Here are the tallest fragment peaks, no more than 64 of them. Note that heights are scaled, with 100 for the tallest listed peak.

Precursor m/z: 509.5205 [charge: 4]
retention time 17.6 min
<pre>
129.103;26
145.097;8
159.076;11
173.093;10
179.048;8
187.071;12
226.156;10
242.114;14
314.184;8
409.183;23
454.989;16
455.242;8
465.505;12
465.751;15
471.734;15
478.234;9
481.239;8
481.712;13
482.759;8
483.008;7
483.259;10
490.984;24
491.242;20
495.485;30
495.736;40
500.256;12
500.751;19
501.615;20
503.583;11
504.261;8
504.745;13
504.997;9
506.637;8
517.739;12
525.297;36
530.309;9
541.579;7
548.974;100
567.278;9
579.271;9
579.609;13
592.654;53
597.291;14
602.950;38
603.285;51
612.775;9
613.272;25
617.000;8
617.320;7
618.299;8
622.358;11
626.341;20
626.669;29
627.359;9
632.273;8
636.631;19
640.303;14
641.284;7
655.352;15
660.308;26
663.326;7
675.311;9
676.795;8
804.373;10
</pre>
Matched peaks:
mz,ion
159.08,b2
242.11,b3-H2O
501.62,y14+++
525.30,y15+++
548.97,y16+++
592.65,y17+++
626.34,y18+++
655.35,y19+++
Matches:
* ASTMAATTPSRPAGHRLPGR | 0.90
Mods: none
Stretches of unproven order: T7-R20

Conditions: Sample conditions: run type: standard. The experiment used HCD for fragmentation. The sample consists of synthetic peptides.